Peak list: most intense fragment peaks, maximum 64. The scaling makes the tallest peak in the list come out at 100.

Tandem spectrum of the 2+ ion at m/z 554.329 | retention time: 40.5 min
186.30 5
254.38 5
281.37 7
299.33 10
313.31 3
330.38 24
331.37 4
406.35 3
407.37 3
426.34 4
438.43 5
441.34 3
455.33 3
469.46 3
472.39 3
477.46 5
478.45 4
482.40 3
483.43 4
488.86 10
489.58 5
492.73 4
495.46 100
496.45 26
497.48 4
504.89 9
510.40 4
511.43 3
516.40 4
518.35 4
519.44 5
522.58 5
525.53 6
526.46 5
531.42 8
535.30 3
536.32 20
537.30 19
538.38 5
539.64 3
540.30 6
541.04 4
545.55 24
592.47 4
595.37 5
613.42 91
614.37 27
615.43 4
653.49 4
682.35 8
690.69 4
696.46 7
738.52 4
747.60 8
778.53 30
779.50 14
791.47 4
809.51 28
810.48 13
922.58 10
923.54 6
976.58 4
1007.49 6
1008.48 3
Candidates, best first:
1) GKLPVPWPTL: near certain
Modified residues: none | Monoisotopic mass: 1106.6488 Da | Intensity explained: 67% | Bond coverage: 6 of 9 | Protein: Green fluorescent protein (GFP, P42212) | Protein's organism: Aequorea victoria | Order not shown by the fragments: G1-K2, P4-V5, P8-T9
Assignments:
186.30 5 b2
254.38 5 none
281.37 7 b3-18
299.33 10 b3
313.31 3 none
330.38 24 y3
331.37 4 none
406.35 3 none
407.37 3 none
426.34 4 none
438.43 5 none
441.34 3 none
455.33 3 none
469.46 3 none
472.39 3 none
477.46 5 b5-18
478.45 4 none
482.40 3 none
483.43 4 none
488.86 10 b9^2
489.58 5 none
492.73 4 none
495.46 100 b5
496.45 26 b5+i
497.48 4 none
504.89 9 none
510.40 4 none
511.43 3 none
516.40 4 y4
518.35 4 none
519.44 5 none
522.58 5 none
525.53 6 none
526.46 5 none
531.42 8 none
535.30 3 none
536.32 20 none
537.30 19 none
538.38 5 none
539.64 3 none
540.30 6 none
541.04 4 none
545.55 24 precursor-18^2
592.47 4 b6
595.37 5 y5-18
613.42 91 y5
614.37 27 y5+i
615.43 4 none
653.49 4 none
682.35 8 none
690.69 4 none
696.46 7 none
738.52 4 none
747.60 8 none
778.53 30 b7
779.50 14 b7+i
791.47 4 y7-18
809.51 28 y7
810.48 13 y7+i
922.58 10 y8
923.54 6 y8+i
976.58 4 b9
1007.49 6 none
1008.48 3 none

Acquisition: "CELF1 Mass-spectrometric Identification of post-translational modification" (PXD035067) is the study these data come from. In terms of species, the sample is from Homo sapiens. GFP-trap immunoprecipitation of GFP-CELF1, SDS-PAGE gel excision (50-120 kDa), trypsin or chymotrypsin digestion; nano-LC C18 45 min gradient, Orbitrap Fusion Lumos DDA top 30, CID ion trap MS/MS; Mascot search with phospho and GlyGly modifications. Recorded for this sample: strain: MCF-10A; material: cells, GFP-CELF1 immunoprecipitate gel band; genotype: overexpression of GFP-tagged wild-type CELF1; extract: chymotrypsin digest. The protein sample was treated with chymotrypsin for digestion. Which instrument and fragmentation? Orbitrap Fusion Lumos and CID. Fragment m/z values are accurate only to about 0.5.